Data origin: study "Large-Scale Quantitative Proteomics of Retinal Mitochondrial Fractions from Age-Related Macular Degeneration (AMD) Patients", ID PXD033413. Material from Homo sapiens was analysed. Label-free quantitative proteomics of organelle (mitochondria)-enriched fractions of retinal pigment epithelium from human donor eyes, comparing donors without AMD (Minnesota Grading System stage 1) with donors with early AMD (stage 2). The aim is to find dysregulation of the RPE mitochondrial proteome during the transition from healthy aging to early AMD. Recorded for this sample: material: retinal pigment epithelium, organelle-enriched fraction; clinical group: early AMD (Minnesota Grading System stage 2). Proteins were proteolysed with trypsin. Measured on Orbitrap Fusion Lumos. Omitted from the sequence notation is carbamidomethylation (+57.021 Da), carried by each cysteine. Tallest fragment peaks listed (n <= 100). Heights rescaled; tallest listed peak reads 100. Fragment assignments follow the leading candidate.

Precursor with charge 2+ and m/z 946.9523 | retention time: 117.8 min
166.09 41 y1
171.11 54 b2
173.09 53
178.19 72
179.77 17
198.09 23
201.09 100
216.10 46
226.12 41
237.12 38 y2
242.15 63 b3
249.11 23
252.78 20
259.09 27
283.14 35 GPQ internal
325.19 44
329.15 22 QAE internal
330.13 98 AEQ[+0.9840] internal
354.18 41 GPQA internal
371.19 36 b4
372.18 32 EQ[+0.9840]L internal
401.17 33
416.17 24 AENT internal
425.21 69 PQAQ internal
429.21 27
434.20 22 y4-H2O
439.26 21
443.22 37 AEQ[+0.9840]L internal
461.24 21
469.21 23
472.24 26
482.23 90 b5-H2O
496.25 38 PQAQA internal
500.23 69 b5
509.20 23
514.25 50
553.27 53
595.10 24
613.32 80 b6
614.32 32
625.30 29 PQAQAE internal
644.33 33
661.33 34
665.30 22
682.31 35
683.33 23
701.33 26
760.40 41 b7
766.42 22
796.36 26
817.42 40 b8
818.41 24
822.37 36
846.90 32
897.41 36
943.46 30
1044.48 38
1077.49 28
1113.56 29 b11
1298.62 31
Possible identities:
#1 AVAEQ[+0.9840]LFGPQAQAENTAF | 95%
PTMs: deamidation on Q5
Error: -2.7 ppm
Intensity explained: 45%
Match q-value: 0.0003
Measured neutral mass: 1891.890 Da
Order not shown by the fragments: A1-V2, P9-A11, Q12-T16